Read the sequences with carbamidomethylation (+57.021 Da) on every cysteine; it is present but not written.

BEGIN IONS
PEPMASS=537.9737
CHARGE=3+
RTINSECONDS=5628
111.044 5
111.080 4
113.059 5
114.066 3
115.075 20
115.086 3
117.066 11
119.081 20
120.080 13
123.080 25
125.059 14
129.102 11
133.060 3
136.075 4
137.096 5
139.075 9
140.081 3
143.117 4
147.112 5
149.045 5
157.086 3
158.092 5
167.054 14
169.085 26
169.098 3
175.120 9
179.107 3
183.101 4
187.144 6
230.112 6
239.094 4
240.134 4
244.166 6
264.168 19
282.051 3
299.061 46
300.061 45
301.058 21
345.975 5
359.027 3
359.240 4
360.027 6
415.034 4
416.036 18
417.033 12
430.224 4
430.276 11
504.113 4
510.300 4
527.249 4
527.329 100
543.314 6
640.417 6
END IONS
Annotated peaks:
  175.120 y1
  359.240 y3
  430.276 y4
  527.329 y5
  264.168 y5 2+
  640.417 y6
  430.224 b4
  543.314 b5
  158.092 y1-NH3
  510.300 y5-NH3
  187.144 a2
  240.134 internal-PAA
Sequence: ITTNIEATQIPAALR - 0.99
Modified residues: none | Formula: C70H122N20O23 | Monoisotopic mass: 1610.8992 Da | Error: +0.1 ppm | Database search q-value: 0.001 | Source protein: ribose-phosphate diphosphokinase (CHLRE_09g394550v5, A0A2K3DD97) | Organism: Chlamydomonas reinhardtii

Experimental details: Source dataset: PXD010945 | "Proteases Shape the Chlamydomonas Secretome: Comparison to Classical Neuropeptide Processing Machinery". Organism: Chlamydomonas reinhardtii. The sample: material: soluble secretome of mating gametes; extract: SDS-PAGE gel slice, tryptic digest. Enzyme: trypsin. For these measurements the instrument was Orbitrap Fusion.